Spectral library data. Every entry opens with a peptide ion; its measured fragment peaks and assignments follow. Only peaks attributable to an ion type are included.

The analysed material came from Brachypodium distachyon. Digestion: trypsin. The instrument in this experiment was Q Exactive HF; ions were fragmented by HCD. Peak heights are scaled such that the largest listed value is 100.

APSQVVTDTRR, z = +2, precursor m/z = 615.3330
141.1019	25	a2+
169.0972	24	b2+
175.1189	100	y1+
313.1480	14	int(PSQ)
384.1856	16	b4+
432.2674	45	y3+
455.2574	14	a5+
483.2582	17	b5+
579.8146	31	y10++
606.3261	24	precursor-H2O++
606.8228	37	precursor-NH3++
730.3872	19	y6-NH3+
747.4091	16	y6+
798.4091	16	b8+
Posterior probability: 99%

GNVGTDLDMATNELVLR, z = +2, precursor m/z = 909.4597
155.0450	14	b2-NH3+
172.0714	100	b2+
175.1191	47	y1+
243.1451	15	a3+
271.1383	18	b3+
288.2031	38	y2+
311.1360	15	b4-NH3+
387.2718	22	y3+
500.3574	17	y4+
640.2977	15	b7-NH3+
743.4447	22	y6+
844.4879	51	y7+
915.5260	71	y8+
1046.5668	56	y9+
1161.5933	85	y10+
1274.6746	34	y11+
1389.6968	26	y12+
1490.7432	16	y13+
1547.7766	33	y14+
Posterior probability: 99%